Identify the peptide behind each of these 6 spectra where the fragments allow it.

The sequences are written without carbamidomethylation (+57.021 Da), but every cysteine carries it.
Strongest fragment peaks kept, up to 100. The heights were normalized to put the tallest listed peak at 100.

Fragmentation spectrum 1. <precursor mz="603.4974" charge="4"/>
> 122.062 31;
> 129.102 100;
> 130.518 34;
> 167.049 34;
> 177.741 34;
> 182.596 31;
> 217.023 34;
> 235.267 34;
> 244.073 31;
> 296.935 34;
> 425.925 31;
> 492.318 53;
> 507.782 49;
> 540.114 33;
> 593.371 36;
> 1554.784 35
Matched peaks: -
Candidate: none found

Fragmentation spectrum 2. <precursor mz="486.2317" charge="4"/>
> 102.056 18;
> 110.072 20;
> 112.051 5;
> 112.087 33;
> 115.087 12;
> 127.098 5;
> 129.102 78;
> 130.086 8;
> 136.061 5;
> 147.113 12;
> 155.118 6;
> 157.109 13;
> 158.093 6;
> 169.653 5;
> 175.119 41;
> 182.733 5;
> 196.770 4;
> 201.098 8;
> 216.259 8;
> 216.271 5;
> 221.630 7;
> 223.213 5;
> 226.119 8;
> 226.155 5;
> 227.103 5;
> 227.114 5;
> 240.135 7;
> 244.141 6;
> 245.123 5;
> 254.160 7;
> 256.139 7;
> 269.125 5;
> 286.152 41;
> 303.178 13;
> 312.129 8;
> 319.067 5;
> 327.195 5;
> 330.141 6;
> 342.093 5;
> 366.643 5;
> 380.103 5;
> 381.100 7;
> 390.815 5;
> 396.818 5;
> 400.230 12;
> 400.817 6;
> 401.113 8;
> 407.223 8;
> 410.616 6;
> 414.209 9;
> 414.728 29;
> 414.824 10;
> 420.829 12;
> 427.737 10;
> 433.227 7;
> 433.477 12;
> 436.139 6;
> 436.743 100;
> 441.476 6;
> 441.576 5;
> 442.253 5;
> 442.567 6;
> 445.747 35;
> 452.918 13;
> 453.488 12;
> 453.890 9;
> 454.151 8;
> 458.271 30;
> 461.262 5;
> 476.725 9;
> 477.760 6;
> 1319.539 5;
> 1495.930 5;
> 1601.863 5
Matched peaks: -
Candidate: unknown

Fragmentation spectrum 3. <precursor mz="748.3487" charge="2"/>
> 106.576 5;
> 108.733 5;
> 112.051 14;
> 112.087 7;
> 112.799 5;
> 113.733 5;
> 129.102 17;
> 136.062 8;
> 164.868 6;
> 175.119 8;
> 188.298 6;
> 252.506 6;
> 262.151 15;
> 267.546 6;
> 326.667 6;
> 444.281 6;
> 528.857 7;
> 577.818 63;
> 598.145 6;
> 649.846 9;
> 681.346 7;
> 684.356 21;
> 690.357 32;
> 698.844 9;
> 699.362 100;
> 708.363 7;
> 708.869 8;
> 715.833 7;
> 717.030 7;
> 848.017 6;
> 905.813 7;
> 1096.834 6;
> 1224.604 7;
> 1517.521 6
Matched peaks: -
Candidate: not identified

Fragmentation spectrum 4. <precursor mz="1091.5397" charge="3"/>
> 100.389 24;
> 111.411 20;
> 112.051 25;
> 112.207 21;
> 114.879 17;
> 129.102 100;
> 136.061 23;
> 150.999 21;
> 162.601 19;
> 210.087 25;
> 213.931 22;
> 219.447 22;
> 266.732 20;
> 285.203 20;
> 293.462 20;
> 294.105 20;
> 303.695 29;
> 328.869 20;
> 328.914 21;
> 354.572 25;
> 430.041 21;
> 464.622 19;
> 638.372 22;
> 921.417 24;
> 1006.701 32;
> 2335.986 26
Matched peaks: -
Candidate: no reliable match

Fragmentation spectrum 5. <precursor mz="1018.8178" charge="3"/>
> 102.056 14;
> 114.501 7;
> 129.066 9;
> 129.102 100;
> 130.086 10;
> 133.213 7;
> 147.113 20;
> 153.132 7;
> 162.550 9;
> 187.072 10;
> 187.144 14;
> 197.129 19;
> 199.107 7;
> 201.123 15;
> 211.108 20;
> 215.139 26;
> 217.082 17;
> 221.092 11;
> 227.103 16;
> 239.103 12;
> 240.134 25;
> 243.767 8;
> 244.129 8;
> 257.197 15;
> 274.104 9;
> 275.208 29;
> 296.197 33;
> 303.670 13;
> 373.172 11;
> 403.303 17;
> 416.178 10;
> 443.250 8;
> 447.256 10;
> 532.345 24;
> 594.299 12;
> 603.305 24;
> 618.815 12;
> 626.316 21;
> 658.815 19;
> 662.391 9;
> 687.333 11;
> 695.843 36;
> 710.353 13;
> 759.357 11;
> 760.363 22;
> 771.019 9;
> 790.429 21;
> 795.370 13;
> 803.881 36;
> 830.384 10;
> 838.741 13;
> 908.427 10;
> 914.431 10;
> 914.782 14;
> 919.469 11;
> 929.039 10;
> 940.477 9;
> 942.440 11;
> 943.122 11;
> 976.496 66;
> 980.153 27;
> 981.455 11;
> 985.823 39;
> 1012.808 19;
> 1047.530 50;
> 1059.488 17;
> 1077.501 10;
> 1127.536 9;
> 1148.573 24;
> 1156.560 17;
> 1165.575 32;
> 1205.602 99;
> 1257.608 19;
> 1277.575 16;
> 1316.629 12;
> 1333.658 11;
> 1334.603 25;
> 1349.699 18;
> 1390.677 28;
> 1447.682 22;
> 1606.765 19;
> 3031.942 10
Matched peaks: -
Candidate: no peptide assigned

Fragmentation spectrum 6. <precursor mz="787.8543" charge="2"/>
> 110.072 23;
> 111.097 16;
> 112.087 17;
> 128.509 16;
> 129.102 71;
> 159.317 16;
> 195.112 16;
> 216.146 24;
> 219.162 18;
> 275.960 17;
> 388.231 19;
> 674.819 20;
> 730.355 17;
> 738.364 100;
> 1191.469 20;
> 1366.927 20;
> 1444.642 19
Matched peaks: -
Candidate: no confident match

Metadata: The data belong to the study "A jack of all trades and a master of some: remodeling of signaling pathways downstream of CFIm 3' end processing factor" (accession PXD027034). organism=Homo sapiens. Urea lysis, reduction and alkylation, Lys-C/trypsin digestion, C18 desalting, TMT 6-plex labelling, IMAC phosphopeptide enrichment; nano-LC C18 90 min gradient, Q Exactive HF, top-10 data-dependent acquisition. Instrument used: Q Exactive HF.